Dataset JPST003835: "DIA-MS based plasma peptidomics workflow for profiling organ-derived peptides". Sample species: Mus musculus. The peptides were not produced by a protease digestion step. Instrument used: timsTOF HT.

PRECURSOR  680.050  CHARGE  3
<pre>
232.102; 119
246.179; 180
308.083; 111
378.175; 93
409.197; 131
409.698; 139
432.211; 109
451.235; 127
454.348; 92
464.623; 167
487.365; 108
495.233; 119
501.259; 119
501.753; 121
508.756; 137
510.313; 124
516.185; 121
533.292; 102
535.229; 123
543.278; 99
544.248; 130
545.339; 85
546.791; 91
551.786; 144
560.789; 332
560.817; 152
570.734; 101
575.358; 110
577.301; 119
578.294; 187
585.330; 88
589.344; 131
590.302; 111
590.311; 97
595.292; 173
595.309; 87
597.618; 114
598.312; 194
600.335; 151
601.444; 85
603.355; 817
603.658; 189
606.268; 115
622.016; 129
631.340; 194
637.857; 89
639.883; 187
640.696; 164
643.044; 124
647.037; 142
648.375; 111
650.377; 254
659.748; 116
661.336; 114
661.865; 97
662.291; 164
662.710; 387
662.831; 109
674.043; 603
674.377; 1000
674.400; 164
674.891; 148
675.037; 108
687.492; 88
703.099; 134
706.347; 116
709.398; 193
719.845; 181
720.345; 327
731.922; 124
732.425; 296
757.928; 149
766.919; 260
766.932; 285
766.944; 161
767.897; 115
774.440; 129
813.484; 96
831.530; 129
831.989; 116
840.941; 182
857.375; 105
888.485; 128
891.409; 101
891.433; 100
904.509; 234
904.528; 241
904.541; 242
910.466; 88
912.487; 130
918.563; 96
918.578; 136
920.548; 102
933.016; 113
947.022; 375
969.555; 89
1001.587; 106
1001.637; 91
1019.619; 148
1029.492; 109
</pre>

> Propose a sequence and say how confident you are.
TEFKANAEKTSGSSIKIVK (confidence 99%)

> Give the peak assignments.
246.179 [y_2], 487.365 [y_4], 831.530 [y_8], 918.563 [y_9], 1019.619 [y_10], 510.313 [y_10(2+)], 674.400 [y_13(2+)], 766.932 [y_15(2+)], 904.509 [y_17(2+)], 577.301 [b_5], 891.409 [b_8], 560.789 [b_10(2+)], 719.845 [b_14(2+)], 1001.587 [y_10-H2O], 757.928 [y_15-H2O(2+)], 501.259 [b_9-H2O(2+)], 501.753 [b_9-NH3(2+)], 551.786 [b_10-H2O(2+)], 595.292 [b_11-H2O(2+)], 674.043 [precursor-H2O(3+)], 674.377 [precursor-NH3(3+)]

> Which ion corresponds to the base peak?
m/z 674.377 is identified as precursor-NH3(3+), representing the whole peptide after loss of ammonia.

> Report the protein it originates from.
ATP synthase F(1) complex subunit epsilon, mitochondrial (Atp5f1e, P56382), residues 29 to 47.

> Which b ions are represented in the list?
b5, b8, b10 and b14.

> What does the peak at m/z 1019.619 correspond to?
Peak at m/z 1019.619, assigned y_10: the last 10 residues (TSGSSIKIVK), charge 1+.